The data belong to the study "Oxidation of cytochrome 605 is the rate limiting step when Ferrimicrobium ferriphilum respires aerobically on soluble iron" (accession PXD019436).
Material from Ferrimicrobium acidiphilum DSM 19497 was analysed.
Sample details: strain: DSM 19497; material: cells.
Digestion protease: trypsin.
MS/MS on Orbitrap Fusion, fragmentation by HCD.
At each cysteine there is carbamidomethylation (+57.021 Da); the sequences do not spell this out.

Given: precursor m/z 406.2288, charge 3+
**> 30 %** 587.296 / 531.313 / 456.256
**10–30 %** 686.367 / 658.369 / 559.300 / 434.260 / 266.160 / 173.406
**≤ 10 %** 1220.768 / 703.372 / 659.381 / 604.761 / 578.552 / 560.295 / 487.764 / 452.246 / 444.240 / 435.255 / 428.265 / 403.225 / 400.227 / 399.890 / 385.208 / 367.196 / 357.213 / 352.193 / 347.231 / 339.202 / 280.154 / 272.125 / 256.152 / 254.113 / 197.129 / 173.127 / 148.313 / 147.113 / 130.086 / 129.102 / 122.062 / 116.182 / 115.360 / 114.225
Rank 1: VRAEMVPSSLK
Reliability: 99%
Mods: none
Error: +0.0 ppm
Matched intensity: 75%
Cleavages seen: 7 of 10
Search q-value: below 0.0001
Protein: Miniconductance mechanosensitive channel MscM (mscM, A0A0D8FUT0)
Protein positions: 340-350
Neutral mass: 1215.665 Da
Residues whose order the peaks leave open: R2-E4, S9-L10
Explained peaks: y1-H2O 129.102, y1-NH3 130.086, y1 147.113, internal VP 197.129, internal PSS-H2O 254.113, y5++ 266.160, internal PSS 272.125, y3 347.231, internal PSSL 385.208, p-H2O+++ 400.227, a4 428.265, y4 434.260, b4 456.256, y5 531.313, y10++ 559.300, b5 587.296, a6 658.369, b6 686.367